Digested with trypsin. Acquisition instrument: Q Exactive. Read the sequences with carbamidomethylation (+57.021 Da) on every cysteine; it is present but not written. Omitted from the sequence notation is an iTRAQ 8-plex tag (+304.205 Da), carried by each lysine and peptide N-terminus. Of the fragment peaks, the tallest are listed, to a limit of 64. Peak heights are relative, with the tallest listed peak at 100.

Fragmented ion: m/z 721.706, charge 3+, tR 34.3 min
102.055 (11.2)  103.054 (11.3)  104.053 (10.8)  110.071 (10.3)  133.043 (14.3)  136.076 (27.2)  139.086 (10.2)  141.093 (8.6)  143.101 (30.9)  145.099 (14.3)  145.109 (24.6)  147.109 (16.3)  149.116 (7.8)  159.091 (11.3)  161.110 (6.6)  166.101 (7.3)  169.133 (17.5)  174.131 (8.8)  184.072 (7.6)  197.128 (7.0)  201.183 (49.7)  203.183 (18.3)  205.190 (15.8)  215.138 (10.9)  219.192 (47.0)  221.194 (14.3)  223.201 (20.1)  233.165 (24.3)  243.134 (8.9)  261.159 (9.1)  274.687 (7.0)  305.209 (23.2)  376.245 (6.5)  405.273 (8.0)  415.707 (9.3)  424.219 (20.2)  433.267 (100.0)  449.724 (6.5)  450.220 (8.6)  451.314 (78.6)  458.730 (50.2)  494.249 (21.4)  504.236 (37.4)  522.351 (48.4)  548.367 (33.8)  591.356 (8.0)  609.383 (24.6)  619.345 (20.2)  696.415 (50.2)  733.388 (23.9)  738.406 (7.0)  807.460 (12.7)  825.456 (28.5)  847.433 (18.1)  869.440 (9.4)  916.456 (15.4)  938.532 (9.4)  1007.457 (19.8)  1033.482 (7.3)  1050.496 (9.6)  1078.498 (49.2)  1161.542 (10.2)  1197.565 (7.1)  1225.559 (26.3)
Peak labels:
y1: 451.314
y2: 522.351
y3: 609.383
y4: 696.415
y5: 825.456
y6: 938.532
b1: 433.267
b2: 619.345
b3: 733.388
b4: 847.433
b5: 1007.457
b6: 1078.498
b7: 1225.559
a1: 405.273
a2: 591.356
a6: 1050.496
a7: 1197.565
internal LE-CO: 215.138
internal FL-CO: 233.165
internal LE: 243.134
internal FL: 261.159
imm(E): 102.055
imm(C(cam)): 133.043
imm(W): 159.091
intact tag: 305.209
Likeliest peptide: QWNNCAFLESSAK
Estimated probability: 99%
Bonds covered: 12 of 12
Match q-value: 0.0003
Observed mass: 2162.096 Da
Residues the ladder does not order: none